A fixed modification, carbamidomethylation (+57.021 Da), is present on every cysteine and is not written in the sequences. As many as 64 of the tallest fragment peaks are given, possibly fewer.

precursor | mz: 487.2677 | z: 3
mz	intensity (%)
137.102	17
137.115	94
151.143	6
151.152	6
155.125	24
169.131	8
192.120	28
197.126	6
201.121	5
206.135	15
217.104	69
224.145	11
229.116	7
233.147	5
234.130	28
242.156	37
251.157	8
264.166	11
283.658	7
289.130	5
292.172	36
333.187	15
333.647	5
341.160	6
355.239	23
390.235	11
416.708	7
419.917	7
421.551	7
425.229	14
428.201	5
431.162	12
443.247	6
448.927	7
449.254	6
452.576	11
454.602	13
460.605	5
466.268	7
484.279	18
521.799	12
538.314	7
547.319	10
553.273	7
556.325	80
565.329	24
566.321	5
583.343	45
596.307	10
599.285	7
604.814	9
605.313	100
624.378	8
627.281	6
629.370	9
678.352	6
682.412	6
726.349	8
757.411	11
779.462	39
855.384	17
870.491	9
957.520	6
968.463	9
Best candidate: NK(+8.01)PR(+10.01)S(+79.97)PVVELSK(+8.01), probability 0.99
Molecular formula: C41[13C]18H105N10[15N]8O21P; Mass error: +0.5 ppm; Species: Homo sapiens; Residues whose order the peaks leave open: P3-S5
Peak identities: 605.313 is y10++, 137.115 is y1-H2O, 556.325 is y10-H3PO4++, 583.343 is y5, 779.462 is y7, 242.156 is y2, 292.172 is y5++, 234.130 is b2-NH3, 565.329 is y5-H2O, 155.125 is y1, 355.239 is y3, 484.279 is y4, 425.229 is internal-PVVE, 454.602 is parent-H3PO4+++, 431.162 is internal-PR(+10.01)S(+79.97), 224.145 is y2-H2O, 264.166 is internal-PR(+10.01), 390.235 is y7++, 596.307 is y10-H2O++, 726.349 is internal-PR(+10.01)S(+79.97)PVV, 624.378 is y11-H3PO4++, 251.157 is b2, 169.131 is internal-PV-CO, 283.658 is y5-NH3++, 466.268 is y4-H2O, 553.273 is b9++, 229.116 is internal-VE, 538.314 is internal-PVVEL, 341.160 is b5++, 627.281 is internal-PR(+10.01)S(+79.97)PV, 197.126 is internal-PV, 449.254 is y11+++, 682.412 is y6, 566.321 is y5-NH3, 201.121 is internal-LS, 233.147 is b2-H2O

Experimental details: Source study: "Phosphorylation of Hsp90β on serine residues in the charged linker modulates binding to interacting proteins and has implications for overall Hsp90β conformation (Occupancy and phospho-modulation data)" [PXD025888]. Species sampled: Homo sapiens. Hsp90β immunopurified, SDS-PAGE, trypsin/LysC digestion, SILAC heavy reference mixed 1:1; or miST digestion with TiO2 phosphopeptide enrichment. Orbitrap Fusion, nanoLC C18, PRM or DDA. Spectra from Orbitrap Fusion.